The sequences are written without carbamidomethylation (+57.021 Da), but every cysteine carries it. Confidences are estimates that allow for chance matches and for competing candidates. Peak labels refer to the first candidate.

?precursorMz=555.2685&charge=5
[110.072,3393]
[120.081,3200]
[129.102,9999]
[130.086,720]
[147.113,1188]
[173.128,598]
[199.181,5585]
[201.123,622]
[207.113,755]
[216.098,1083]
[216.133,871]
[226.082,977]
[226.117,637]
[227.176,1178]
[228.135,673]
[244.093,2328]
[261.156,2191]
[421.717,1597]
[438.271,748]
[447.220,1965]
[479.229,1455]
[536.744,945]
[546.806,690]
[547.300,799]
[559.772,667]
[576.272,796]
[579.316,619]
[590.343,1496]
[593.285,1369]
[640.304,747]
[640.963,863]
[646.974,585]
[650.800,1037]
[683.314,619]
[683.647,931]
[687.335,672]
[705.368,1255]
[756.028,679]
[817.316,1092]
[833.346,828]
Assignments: 147.113 y1, 590.343 y4, 705.368 y5, 421.717 y6++, 479.229 y7++, 536.744 y8++, 593.285 y9++, 650.800 y10++, 756.028 y18+++, 216.133 b2, 687.335 b12++, 129.102 y1-H2O, 130.086 y1-NH3, 576.272 b6-H2O, 110.072 immonium H, 120.081 immonium F
Proposed peptide: SKGSFSIQHTYHVDIN[Deamidated]DHDWTRK (very strong)
Molecular formula: C122H178N36O39
Mass error: +0.3 ppm
Intensity explained: 52%
Backbone bonds with an ion: 11 of 22
Taxon: Homo sapiens
Precursor neutral mass: 2771.306 Da

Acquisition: organism=Homo sapiens. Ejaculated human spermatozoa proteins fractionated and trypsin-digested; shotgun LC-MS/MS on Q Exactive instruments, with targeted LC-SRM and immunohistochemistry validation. Peptides were generated by digestion with trypsin. Fragmentation method: HCD.